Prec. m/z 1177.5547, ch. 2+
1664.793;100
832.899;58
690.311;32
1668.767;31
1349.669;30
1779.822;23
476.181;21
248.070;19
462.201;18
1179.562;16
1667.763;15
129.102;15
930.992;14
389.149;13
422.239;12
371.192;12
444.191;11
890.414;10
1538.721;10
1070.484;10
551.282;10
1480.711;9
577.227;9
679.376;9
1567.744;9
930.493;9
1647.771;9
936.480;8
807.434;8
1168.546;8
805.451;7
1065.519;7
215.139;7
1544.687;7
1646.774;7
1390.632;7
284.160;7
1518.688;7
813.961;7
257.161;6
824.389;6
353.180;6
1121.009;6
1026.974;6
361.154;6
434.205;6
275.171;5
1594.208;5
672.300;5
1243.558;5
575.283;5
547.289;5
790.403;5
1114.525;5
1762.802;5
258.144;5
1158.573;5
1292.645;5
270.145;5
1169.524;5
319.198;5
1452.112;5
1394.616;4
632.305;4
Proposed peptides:
1. LTSC[+57.0215]IDPSMGLNEEQKEFQK, 99%
Matched intensity: 75%
Observed mass: 2353.095 Da
Order not shown by the fragments: Q19-K20
Marked peaks:
1664.793;100 [y14]
832.899;58 [y14++]
690.311;32 [b6]
1668.767;31 [?]
1349.669;30 [y11]
1779.822;23 [y15]
476.181;21 [int. SC[+57.0215]ID]
248.070;19 [int. SC[+57.0215]]
462.201;18 [b4]
1179.562;16 [y9]
1667.763;15 [?]
129.102;15 [y1-H2O]
930.992;14 [?]
389.149;13 [int. C[+57.0215]ID]
422.239;12 [y3]
371.192;12 [?]
444.191;11 [b4-H2O]
890.414;10 [y15++]
1538.721;10 [?]
1070.484;10 [y18++]
551.282;10 [y4]
1480.711;9 [y12]
577.227;9 [?]
679.376;9 [y5]
1567.744;9 [y13]
930.493;9 [?]
1647.771;9 [y14-NH3]
936.480;8 [y7]
807.434;8 [y6]
1168.546;8 [parent-H2O++]
805.451;7 [?]
1065.519;7 [y8]
215.139;7 [b2]
1544.687;7 [?]
1646.774;7 [y14-H2O]
1390.632;7 [?]
284.160;7 [b3-H2O]
1518.688;7 [?]
813.961;7 [?]
257.161;6 [y2-H2O]
824.389;6 [y14-NH3++]
353.180;6 [?]
1121.009;6 [y19++]
1026.974;6 [y17++]
361.154;6 [int. SC[+57.0215]I]
434.205;6 [a4]
275.171;5 [y2]
1594.208;5 [?]
672.300;5 [b6-H2O]
1243.558;5 [?]
575.283;5 [b5]
547.289;5 [a5]
790.403;5 [y6-NH3]
1114.525;5 [?]
1762.802;5 [y15-NH3]
258.144;5 [y2-NH3]
1158.573;5 [?]
1292.645;5 [y10]
270.145;5 [?]
1169.524;5 [?]
319.198;5 [?]
1452.112;5 [?]
1394.616;4 [?]
632.305;4 [?]

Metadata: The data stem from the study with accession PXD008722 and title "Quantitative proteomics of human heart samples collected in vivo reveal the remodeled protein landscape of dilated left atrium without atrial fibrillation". The biological material was derived from Homo sapiens. The sample: material: right atrium biopsy; clinical group: mitral valve regurgitation; fraction: 7. Proteins were proteolysed with trypsin. For these measurements the instrument was Q Exactive and fragmentation was done by HCD.